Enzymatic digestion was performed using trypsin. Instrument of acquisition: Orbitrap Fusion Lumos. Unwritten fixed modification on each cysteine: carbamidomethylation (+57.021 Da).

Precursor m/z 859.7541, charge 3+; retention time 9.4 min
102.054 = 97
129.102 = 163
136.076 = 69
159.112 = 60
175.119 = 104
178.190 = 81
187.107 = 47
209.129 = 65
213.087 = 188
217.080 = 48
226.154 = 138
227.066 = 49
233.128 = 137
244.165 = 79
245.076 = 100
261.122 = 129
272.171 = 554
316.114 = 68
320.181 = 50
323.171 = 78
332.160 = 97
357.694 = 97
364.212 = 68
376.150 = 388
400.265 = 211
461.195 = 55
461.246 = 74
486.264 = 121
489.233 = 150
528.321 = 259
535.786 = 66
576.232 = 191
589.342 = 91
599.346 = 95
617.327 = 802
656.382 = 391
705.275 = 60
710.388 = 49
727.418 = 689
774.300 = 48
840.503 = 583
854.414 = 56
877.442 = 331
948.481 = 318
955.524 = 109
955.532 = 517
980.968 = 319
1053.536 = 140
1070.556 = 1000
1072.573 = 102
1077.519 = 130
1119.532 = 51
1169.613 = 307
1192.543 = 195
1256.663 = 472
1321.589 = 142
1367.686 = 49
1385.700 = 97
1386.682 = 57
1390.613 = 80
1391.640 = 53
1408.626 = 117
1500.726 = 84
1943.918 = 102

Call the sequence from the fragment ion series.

The precursor m/z of 859.7541 at charge 3+ translates to a neutral mass of 2576.240 Da.

We read the y series from the C-terminus, starting from water plus a proton (19.018):
y1 175.119: +156.101 = R
y2 272.171: +97.052 = P
y3 400.265: +128.094 = K
y4 528.321: +128.056 = Q
y5 656.382: +128.061 = Q
y6 727.418: +71.036 = A
y7 840.503: +113.085 = L/I
y8 955.532: +115.029 = D
y9 1070.556: +115.024 = D
y11 1256.663: +186.107 = perhaps S + V (order unknown)
y12 1385.700: +129.037 = E
y13 1500.726: +115.026 = D
The last y ion falls 1076.52 short of MH+, which corresponds to a stretch that the mass alone does not identify

b ions, from the N-terminus, starting at a proton (1.007):
b2 226.154: +225.147 = perhaps K + P (order unknown)
b? 617.327: +391.173 = a stretch that the mass alone does not identify
b? 877.442: +260.115 = perhaps L/I + M(+15.99), or P + Y (order unknown)
b? 948.481: +71.039 = A
b? 1077.519: +129.038 = E
b? 1192.543: +115.024 = D
b? 1321.589: +129.046 = E
b? 1408.626: +87.037 = S

Across the two ladders, b 1408.626 to the complement of y 1070.556: 99.07 = V

Partial sequence: [225.147 Da][391.173 Da][260.115 Da]AEDESVDDLAQQKPR. Read L as L or I.

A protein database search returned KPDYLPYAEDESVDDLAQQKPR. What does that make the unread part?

225.147 Da is KP, whose residues add up to 225.148.
391.173 Da is DYL, whose residues add up to 391.174.
260.115 Da is PY, whose residues add up to 260.116.
Calculated mass 2576.239 Da; observed 2576.240 Da.

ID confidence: secure, 99%
Assigned peaks: 1070.556 = y(9), 617.327 = b(5), 727.418 = y(6), 840.503 = y(7), 272.171 = y(2), 955.532 = y(8), 1256.663 = y(11), 656.382 = y(5), 376.150 = internal PDY, 877.442 = b(7), 980.968 = y(17)²⁺, 948.481 = b(8), 528.321 = y(4), 400.265 = y(3), 1192.543 = b(10), 576.232 = internal PYAED, 213.087 = internal PD, 489.233 = internal PDYL, 1321.589 = b(11), 1053.536 = y(9)-NH3, 226.154 = b(2), 233.128 = internal PY-CO, 1077.519 = b(9), 261.122 = internal PY, 1408.626 = b(12), 175.119 = y(1), 245.076 = internal ED, 332.160 = internal PYA, 1385.700 = y(12), 357.694 = b(6)²⁺, 102.054 = immonium E, 1500.726 = y(13), 1390.613 = b(12)-H2O, 323.171 = b(3)-H2O, 136.076 = immonium Y, 316.114 = internal AED, 364.212 = y(6)²⁺, 535.786 = y(9)²⁺, 209.129 = b(2)-NH3, 705.275 = internal PYAEDE, 159.112 = internal SV-CO, 320.181 = y(5)-NH3²⁺, 710.388 = y(6)-NH3, 1367.686 = y(12)-H2O, 227.066 = internal ED-H2O, 217.080 = internal ES, 187.107 = internal SV